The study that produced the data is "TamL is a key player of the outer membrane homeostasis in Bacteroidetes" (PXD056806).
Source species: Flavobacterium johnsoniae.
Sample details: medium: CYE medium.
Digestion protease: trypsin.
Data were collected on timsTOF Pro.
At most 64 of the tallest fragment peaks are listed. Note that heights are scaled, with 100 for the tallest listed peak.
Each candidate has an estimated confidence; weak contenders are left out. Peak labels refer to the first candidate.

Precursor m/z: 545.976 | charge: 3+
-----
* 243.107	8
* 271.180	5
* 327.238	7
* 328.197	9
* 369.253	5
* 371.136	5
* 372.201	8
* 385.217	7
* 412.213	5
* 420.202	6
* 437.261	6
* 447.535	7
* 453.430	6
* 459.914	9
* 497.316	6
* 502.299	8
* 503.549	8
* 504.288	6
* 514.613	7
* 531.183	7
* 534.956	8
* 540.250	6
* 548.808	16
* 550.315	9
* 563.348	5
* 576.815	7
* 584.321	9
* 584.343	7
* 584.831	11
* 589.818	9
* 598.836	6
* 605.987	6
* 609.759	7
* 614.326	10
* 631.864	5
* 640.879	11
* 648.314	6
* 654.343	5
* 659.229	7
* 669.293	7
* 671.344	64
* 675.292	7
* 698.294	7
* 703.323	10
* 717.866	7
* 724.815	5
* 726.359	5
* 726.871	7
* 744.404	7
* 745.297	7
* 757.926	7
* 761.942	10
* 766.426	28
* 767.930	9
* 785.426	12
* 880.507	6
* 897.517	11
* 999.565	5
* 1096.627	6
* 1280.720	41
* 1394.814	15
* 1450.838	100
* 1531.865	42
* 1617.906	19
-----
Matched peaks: y5 = 614.326; y6 = 671.344; y8 = 897.517; y10 = 1096.627; y10++ = 548.808; y11++ = 584.321; y12 = 1280.720; y12++ = 640.879; y14 = 1450.838; b3 = 243.107; y7-H2O = 766.426; y9-H2O++ = 504.288; y12-H2O++ = 631.864
Putative peptide: NAGILAAQIIGSHDKK
Confidence in the match: 99%
PTMs: none; Formula: C71H122N22O22; Calculated monoisotopic mass: 1634.9104 Da; Matched intensity: 43%; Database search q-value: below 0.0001; Source protein: N5-carboxyaminoimidazole ribonucleotide mutase (purE, A0A1M5LDH9); Order not shown by the fragments: N1-A2, A7-Q8, S12-K16